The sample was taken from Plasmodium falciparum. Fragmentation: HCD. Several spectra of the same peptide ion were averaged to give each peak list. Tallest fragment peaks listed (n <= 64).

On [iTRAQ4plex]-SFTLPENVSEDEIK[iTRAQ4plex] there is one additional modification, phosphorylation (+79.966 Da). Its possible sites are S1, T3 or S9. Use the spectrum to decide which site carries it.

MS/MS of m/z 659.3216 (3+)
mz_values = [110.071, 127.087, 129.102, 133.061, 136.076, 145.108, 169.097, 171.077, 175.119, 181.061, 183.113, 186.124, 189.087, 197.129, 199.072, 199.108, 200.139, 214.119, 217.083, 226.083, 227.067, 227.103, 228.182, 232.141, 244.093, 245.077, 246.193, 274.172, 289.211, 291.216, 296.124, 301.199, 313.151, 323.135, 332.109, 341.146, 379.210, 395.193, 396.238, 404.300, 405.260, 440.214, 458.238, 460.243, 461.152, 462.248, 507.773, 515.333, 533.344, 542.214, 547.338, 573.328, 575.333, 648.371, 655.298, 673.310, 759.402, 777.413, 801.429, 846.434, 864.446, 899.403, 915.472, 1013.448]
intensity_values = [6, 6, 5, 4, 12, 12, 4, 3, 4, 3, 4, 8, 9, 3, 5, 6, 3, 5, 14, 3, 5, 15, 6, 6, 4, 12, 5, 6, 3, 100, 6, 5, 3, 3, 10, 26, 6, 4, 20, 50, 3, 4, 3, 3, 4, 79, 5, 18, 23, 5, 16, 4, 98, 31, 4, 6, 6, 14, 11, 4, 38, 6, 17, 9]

Fits T3, not S1: b1 at 232.141 and b2 at 379.210. y6 at 864.446, b6 at 899.403 and b7 at 1013.448: consistent with T3, not with S9. The site is T3, that is, [iTRAQ4plex]-SFT[Phospho]LPENVSEDEIK[iTRAQ4plex].

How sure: 99%
Peak labels: 145.108: whole tag; 186.124: int NV-CO; 189.087: int SE-CO; 199.072: int SE-H2O; 199.108: int PE-CO; 214.119: int NV; 217.083: int SE; 226.083: int EN-H2O; 227.067: int ED-H2O; 227.103: int PE; 232.141: b1; 244.093: int EN; 245.077: int ED; 291.216: y1; 323.135: int PEN-H2O; 332.109: int SED; 341.146: int PEN; 379.210: b2; 404.300: y2; 440.214: int PENV; 461.152: int SEDE; 462.248: b3-H3PO4; 515.333: y3-H2O; 533.344: y3; 542.214: b3-H2O; 575.333: b4-H3PO4; 648.371: y4; 655.298: b4-H2O; 673.310: b4; 759.402: y5-H2O; 777.413: y5; 801.429: b6-H3PO4; 846.434: y6-H2O; 864.446: y6; 899.403: b6; 915.472: b7-H3PO4; 1013.448: b7